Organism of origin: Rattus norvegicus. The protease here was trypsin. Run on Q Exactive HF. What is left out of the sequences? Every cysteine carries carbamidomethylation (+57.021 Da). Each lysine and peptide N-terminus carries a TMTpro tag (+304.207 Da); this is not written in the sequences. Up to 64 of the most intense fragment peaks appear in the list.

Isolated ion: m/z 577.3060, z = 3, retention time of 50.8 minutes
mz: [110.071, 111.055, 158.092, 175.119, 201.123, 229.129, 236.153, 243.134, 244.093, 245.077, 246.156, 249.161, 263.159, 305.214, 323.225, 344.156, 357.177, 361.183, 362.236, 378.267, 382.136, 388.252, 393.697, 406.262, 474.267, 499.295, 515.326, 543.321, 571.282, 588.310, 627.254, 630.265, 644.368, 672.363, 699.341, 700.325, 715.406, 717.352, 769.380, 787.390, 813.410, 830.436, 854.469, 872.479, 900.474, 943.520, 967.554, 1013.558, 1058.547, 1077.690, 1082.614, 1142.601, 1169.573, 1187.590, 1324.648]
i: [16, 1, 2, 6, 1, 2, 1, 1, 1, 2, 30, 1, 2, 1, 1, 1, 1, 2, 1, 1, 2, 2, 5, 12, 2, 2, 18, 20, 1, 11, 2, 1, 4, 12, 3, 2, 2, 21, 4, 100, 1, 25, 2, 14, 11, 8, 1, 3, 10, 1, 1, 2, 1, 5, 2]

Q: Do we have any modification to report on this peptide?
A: Modifications to report: none.

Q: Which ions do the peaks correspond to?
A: y1 +R at 175.119 | y2 +A at 246.156 | y3 +D at 361.183 | y4 +L at 474.267 | y5 +N at 588.310 | y6 +E at 717.352 | y7 +L at 830.436 | y8 +I at 943.520 | y9 +D at 1058.547 | y10 +E at 1187.590 | y11 +H at 1324.648 | b1 +T at 406.262 | b2 +H at 543.321 | b3 +E at 672.363 | b4 +D at 787.390 | b5 +I at 900.474 | b6 +L at 1013.558 | b7 +E at 1142.601 | y1-NH3 at 158.092 | y2-NH3 at 229.129 | y3-NH3 at 344.156 | y5-NH3 at 571.282 | y6-H2O at 699.341 | y6-NH3 at 700.325 | y7-NH3 at 813.410 | y10-H2O at 1169.573 | b2-H2O(2+) at 263.159 | b4-H2O at 769.380 | a1 at 378.267 | a2 at 515.326 | a3 at 644.368 | a5 at 872.479 | internal LE at 243.134 | internal EN at 244.093 | internal ED at 245.077 | internal LEN at 357.177 | internal HED at 382.136 | immonium H at 110.071 | cleaved tag at 305.214

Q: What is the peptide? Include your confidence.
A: THEDILENLDAR
ID confidence: 0.99